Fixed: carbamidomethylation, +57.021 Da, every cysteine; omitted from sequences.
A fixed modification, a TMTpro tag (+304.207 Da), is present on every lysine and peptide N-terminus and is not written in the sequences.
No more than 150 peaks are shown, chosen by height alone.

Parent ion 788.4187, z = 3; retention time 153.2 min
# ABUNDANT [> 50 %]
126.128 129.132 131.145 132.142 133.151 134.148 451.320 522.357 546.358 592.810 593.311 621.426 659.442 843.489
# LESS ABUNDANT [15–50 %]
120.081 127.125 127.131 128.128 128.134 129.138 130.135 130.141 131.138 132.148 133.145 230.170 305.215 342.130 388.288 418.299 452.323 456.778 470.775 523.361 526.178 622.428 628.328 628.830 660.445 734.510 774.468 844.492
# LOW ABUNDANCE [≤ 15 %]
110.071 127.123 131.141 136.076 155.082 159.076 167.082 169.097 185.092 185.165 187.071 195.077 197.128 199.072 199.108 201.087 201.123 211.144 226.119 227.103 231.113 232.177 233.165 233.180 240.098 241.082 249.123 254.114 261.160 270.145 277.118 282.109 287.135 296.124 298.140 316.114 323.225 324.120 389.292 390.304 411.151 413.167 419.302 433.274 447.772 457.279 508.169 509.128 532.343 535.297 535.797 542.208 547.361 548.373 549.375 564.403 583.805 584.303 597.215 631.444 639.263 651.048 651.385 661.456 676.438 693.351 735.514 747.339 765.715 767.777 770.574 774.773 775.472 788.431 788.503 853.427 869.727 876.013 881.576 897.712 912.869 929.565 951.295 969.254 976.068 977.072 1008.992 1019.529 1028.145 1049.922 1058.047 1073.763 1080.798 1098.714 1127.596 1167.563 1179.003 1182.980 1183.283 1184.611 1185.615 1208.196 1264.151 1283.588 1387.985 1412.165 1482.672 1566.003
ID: LQLDS[Phospho]PEDAEFIVAK, probability 99%
Theoretical neutral mass: 2362.2318 Da | Cleavages seen: 10 of 14 | Protein: 26S proteasome non-ATPase regulatory subunit 3 (PSMD3, O43242)
Annotated peaks:
451.32 y1
522.36 y2
132.14 tag reporter
621.43 y3
131.15 tag reporter
129.13 tag reporter
546.36 b2
133.15 tag reporter
843.49 b5-98
126.13 tag reporter
659.44 b3
134.15 tag reporter
127.13 tag reporter
131.14 tag reporter
133.15 tag reporter
130.14 tag reporter
120.08 immonium F
132.15 tag reporter
127.13 tag reporter
128.13 tag reporter
305.22 intact tag
130.14 tag reporter
418.30 b1
129.14 tag reporter
774.47 b4
128.13 tag reporter
844.49 b5-98 13C
622.43 y3 13C
342.13 int(PED)
523.36 y2 13C
734.51 y4
452.32 y1 13C
660.45 b3 13C
547.36 b2 13C
233.17 int(FI-28)
775.47 b4 13C
201.09 int(AE)
277.12 int(EF)
187.07 int(DA)
419.30 b1 13C
159.08 int(DA-28)
1167.56 b7
227.10 int(PE)
735.51 y4 13C
413.17 int(PEDA)
261.16 int(FI)
199.11 int(PE-28)
631.44 a3
1482.67 b10
249.12 int(EF-28)
390.30 a1
316.11 int(EDA)
881.58 y5
1184.61 b8-98
324.12 int(PED-18)
509.13 int(DS[Phospho]PE)
127.12 tag reporter
542.21 int(PEDAE)
131.14 tag reporter

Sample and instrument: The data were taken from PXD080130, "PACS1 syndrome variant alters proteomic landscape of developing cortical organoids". Species: Homo sapiens. Sample details: material: cortical organoids. Cleaved with trypsin. The instrument was Orbitrap Fusion Lumos, and the fragmentation method was HCD.